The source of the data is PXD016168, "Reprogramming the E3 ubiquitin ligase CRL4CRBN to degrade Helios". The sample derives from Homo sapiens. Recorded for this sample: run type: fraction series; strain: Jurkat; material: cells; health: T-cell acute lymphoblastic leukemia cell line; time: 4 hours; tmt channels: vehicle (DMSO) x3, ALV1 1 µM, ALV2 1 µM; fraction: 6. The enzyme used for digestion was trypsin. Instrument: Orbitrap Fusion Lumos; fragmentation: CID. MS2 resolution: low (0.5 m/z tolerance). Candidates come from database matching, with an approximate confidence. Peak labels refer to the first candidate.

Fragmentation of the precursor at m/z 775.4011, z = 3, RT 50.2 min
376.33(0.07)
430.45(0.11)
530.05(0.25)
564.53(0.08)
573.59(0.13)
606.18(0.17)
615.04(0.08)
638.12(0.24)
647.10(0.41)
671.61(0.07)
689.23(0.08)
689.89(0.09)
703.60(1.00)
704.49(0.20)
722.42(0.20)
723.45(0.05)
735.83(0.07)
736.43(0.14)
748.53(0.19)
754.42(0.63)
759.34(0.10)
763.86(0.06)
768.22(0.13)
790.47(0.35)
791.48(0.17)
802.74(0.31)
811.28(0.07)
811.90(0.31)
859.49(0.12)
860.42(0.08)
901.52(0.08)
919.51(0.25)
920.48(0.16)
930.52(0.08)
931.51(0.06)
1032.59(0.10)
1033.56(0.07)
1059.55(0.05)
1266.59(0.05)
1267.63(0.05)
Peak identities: 376.33 y1 +K[+229.1629] | 790.47 y5 | 919.51 y6 +E | 1032.59 y7 +I | 1266.59 y9 +SM[+15.9949] | 722.42 b4 | 859.49 b5 +H | 930.52 b6 +A | 530.05 b7^2 +Q | 573.59 b8^2 +S | 647.10 b9^2 +M[+15.9949] | 703.60 b10^2 +I | 768.22 b11^2 +E | 811.28 b12^2 +S | 564.53 b8-H2O^2 | 430.45 b5^2 or b2 | 759.34 b11-NH3^2 or b11-H2O^2 | 901.52 y6-H2O or b14-H2O^2 | 723.45 b4 isotope | 791.48 y5 isotope | 860.42 b5 isotope | 920.48 y6 isotope | 1033.56 y7 isotope
First choice: [+229.1629]-LSYEHAQSM[+15.9949]IESPTEK[+229.1629]
Assignment confidence: 99%
Theoretical neutral mass: 2323.1772 Da; Bond coverage: 10 of 15; Source protein: DIS3-like exonuclease 2 (DIS3L2, Q8IYB7); Position in protein: 492-507; Organism: Homo sapiens; Observed mass: 2323.181 Da; Stretches of unproven order: L1-E4, P13-E15